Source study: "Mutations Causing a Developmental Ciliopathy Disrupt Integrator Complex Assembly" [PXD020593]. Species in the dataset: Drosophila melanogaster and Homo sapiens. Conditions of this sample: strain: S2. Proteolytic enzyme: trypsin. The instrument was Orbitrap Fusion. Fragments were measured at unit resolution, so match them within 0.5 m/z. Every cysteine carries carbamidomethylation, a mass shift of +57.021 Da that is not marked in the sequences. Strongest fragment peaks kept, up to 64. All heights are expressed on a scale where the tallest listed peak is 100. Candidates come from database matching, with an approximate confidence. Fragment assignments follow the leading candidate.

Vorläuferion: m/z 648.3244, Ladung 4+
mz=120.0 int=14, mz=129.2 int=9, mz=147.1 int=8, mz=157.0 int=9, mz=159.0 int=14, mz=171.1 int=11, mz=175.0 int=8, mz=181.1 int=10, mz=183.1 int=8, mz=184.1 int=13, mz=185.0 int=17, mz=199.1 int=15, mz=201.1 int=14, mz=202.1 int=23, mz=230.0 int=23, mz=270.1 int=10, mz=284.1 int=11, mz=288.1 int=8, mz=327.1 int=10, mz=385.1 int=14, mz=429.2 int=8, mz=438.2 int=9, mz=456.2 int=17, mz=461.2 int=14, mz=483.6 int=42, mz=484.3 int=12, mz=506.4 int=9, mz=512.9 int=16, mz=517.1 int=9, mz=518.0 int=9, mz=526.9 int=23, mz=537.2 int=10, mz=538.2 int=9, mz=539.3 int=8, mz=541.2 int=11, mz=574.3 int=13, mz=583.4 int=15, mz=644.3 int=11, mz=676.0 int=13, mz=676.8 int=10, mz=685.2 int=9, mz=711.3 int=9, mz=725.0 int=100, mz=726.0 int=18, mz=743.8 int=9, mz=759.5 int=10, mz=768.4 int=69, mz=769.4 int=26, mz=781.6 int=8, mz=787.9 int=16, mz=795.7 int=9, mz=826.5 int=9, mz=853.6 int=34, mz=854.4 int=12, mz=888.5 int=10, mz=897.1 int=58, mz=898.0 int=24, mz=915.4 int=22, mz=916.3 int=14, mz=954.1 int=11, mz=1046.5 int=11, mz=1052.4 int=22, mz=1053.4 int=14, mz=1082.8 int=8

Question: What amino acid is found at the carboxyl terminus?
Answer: Arginine (R)

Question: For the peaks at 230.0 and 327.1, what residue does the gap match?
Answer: The gap equals 97.1 and corresponds to proline (P), which has a residue mass of 97.1.

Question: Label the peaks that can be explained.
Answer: 175.0 [y1 +R] | 461.2 [y4 +SAQ] | 574.3 [y5 +I] | 288.1 [y5++] | 711.3 [y6 +H] | 768.4 [y7 +G] | 915.4 [y8 +F] | 1052.4 [y9 +H] | 526.9 [y9++] | 583.4 [y10++ +L] | 725.0 [y12++ +PW] | 483.6 [y12+++] | 512.9 [y13+++ +S] | 853.6 [y15++ +GL] | 897.1 [y16++ +S] | 1046.5 [y19++ +DAL] | 230.0 [b2 +ND] | 327.1 [b3 +P] | 685.2 [b7] | 157.0 [y1-H2O] | 202.1 [a2] | 120.0 [imm F] | 159.0 [imm W] | 769.4 [y7 13C] | 916.3 [y8 13C] | 1053.4 [y9 13C]

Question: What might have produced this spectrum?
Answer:
1) NDPTADALSGLSPWLHFGHISAQR: 99%

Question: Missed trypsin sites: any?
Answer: None.

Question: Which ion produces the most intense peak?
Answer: At m/z 725.0: y12++, corresponding to the last 12 residues (PWLHFGHISAQR), charge 2+.

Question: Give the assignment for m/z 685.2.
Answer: At m/z 685.2: b7, corresponding to the first 7 residues (NDPTADA), charge 1+.

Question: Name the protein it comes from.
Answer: Deoxyribodipyrimidine photo-lyase (phr, Q24443, Drosophila melanogaster), residues 427 to 450.